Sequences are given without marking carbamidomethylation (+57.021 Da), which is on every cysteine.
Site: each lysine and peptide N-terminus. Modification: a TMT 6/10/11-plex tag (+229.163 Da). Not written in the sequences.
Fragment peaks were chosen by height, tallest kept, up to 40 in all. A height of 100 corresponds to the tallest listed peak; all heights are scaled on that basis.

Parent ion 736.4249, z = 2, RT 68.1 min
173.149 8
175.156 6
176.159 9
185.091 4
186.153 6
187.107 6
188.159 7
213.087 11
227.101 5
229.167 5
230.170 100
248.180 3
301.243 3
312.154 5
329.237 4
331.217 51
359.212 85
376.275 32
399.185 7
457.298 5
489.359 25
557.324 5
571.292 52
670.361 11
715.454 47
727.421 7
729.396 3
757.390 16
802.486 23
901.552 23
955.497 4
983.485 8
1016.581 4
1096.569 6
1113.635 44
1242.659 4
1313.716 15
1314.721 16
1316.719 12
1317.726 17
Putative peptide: EPDVSPEIK (likely); else EPDVSPELK (long shot)
I/L variants: identical fragment masses.
Observed mass: 1470.835 Da
Ion assignments, assuming the first: internal SP (185.091), internal VS (187.107), internal PD (213.087), internal PE (227.101), whole tag (230.170), internal PDV (312.154), a1 (331.217), b1 (359.212), y1 (376.275), internal PDVS (399.185), y2 (489.359), y8++ (557.324), b3 (571.292), b4 (670.361), y4 (715.454), parent-H2O++ (727.421), a5 (729.396), b5 (757.390), y5 (802.486), y6 (901.552), a7 (955.497), b7 (983.485), y7 (1016.581), b8 (1096.569), y8 (1113.635)

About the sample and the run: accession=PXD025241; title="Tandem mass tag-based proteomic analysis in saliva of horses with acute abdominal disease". In terms of species, the sample is from Equus caballus. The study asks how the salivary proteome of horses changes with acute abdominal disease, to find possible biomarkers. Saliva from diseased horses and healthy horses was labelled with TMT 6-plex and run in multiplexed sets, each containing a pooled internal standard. Sample conditions: material: saliva; mixed conditions: acute abdominal disease and healthy horses with pooled internal standard. The proteins underwent trypsin digestion. Measured on Q Exactive Plus.